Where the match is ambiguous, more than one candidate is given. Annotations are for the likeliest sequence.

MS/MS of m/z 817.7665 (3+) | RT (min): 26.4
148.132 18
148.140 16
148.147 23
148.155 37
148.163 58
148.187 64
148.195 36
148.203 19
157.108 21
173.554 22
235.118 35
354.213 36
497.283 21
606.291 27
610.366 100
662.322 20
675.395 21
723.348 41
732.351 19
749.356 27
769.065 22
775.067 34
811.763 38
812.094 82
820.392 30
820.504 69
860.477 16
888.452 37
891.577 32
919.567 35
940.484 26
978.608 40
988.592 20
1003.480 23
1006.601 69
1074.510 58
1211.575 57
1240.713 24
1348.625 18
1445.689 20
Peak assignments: 732.351: y7, 888.452: y8, 1003.480: y9, 1074.510: y10, 1211.575: y11, 606.291: y11++, 1348.625: y12, 1445.689: y13, 723.348: y13++, 497.283: b5, 610.366: b6, 354.213: b7++, 820.504: b8, 919.567: b9, 1006.601: b10, 1240.713: b12, 860.477: b16++, 988.592: b10-H2O, 891.577: a9, 978.608: a10, 811.763: p-H2O+++, 812.094: p-NH3+++, 235.118: int. PH
Peptide: RPTAAIPIVSPHHADRPANSSEK
Certainty: confident
Modified residues: none
Molecular formula: C105H171N35O33
Monoisotopic mass: 2450.2779 Da
Error: -0.1 ppm
Bond coverage: 12 of 22
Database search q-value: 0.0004

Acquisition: Cleaved with trypsin. Spectrometer: Orbitrap Fusion.